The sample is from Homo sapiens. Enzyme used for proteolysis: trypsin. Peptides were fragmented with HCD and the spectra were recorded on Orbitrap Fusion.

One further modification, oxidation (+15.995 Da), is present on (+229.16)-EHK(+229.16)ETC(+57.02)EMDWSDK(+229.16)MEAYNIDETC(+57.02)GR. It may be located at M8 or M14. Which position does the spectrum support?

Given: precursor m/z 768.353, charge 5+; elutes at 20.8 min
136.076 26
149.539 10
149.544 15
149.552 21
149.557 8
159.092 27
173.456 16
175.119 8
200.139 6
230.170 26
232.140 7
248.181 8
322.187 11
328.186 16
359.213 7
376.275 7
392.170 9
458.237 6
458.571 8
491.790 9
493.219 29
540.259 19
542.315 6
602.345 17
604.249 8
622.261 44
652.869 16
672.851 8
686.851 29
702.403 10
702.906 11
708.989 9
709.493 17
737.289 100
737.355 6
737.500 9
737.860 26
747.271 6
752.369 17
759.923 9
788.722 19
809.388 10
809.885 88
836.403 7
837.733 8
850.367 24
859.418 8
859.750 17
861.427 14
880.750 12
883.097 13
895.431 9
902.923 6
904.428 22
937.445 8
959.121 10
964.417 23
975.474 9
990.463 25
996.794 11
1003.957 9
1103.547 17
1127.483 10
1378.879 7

Compatible with b9+++ at 540.259, b13+++ at 788.722 and b9++ at 809.885: M14. Not compatible: M8. The peptide is (+229.16)-EHK(+229.16)ETC(+57.02)EMDWSDK(+229.16)M(+15.99)EAYNIDETC(+57.02)GR; the site is M14.

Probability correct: 0.99
Fragment assignments: immonium Y = 136.076 | immonium W = 159.092 | y1 = 175.119 | intact tag = 230.170 | y2 = 232.140 | b1 = 359.213 | y3 = 392.170 | b7+++ = 458.237 | b7+++ isotope = 458.571 | b4++ = 491.790 | y4 = 493.219 | b9+++ = 540.259 | b5++ = 542.315 | y5-H2O = 604.249 | y5 = 622.261 | b7++ = 686.851 | y6 = 737.289 | b8++ = 752.369 | b13+++ = 788.722 | b9++ = 809.885 | b14+++ = 837.733 | y7 = 850.367 | b15+++ = 880.750 | b10++ = 902.923 | b16+++ = 904.428 | y8 = 964.417 | b18+++ = 996.794 | b12++ = 1003.957 | y9 = 1127.483